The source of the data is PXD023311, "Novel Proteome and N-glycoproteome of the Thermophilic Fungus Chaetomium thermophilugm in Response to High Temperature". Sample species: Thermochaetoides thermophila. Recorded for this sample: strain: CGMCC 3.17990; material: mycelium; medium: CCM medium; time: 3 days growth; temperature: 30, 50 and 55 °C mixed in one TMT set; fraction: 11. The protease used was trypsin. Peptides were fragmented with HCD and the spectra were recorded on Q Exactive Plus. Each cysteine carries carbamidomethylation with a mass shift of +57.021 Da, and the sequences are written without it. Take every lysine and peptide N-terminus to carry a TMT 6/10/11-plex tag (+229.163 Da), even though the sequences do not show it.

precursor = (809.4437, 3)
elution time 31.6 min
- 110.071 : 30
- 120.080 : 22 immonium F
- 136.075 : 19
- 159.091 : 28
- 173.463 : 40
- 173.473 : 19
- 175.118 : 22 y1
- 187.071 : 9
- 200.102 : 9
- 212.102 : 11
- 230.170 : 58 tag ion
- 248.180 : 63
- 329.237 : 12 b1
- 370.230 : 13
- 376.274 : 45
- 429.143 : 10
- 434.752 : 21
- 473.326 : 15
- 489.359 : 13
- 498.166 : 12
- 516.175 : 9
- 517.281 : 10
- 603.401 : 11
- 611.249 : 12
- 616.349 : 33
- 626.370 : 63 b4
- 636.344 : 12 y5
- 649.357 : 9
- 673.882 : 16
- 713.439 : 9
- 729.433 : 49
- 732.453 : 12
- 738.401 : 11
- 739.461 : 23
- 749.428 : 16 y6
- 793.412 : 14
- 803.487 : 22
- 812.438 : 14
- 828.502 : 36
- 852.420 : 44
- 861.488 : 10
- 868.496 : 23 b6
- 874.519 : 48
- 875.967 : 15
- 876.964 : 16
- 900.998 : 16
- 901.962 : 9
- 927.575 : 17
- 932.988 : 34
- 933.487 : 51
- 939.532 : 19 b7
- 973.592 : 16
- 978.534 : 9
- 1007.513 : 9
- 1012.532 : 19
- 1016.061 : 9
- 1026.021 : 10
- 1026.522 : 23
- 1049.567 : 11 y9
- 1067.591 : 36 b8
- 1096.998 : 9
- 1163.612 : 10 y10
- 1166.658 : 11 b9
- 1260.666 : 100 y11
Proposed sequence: VPAEIEAQVPNSNVIFSNIR
Confidence: 0.99
Alternative assignments: n/a
Modifications: only the fixed ones
Calculated monoisotopic mass: 2425.3168 Da
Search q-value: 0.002
Protein: Glucanase (CTHT_0031000, G0S477)
Residues: 425-444
Cleavage: one end was not made by the enzyme